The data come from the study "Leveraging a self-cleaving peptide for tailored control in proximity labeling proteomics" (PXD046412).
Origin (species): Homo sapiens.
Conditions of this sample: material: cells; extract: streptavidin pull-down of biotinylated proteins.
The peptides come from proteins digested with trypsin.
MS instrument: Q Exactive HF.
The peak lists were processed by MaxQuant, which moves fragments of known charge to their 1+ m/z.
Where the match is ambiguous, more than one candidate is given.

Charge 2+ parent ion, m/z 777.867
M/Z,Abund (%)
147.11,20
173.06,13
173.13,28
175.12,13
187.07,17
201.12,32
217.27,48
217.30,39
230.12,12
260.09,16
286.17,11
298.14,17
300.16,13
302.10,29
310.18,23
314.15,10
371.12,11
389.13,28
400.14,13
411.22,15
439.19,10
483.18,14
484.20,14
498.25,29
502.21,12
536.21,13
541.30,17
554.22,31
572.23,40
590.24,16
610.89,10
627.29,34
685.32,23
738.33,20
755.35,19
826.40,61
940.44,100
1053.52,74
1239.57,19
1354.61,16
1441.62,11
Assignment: LSDGEINAQESTYK [0.99]
Mods: none; Molecular formula: C65H103N17O27; Calculated monoisotopic mass: 1553.7209 Da; Share of listed intensity explained: 68%; Bonds covered: 12 of 13; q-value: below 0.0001; From protein: Glutamine and serine-rich protein 1 (QSER1, Q2KHR3); Residues: 585-598; Organism: Homo sapiens; Precursor neutral mass: 1553.719 Da; Order not shown by the fragments: G4-E5
Assignments: 147.11 -> y1; 173.06 -> internal DG; 173.13 -> a2; 187.07 -> internal GE; 201.12 -> b2; 260.09 -> internal SDG; 298.14 -> b3-H2O; 300.16 -> internal GEI; 302.10 -> internal DGE; 310.18 -> y2; 314.15 -> internal NAQ; 389.13 -> internal SDGE; 411.22 -> y3; 484.20 -> b5-H2O; 498.25 -> y4; 502.21 -> b5; 627.29 -> y5; 738.33 -> y6-NH3; 755.35 -> y6; 826.40 -> y7; 940.44 -> y8; 1053.52 -> y9; 1239.57 -> y11; 1354.61 -> y12; 1441.62 -> y13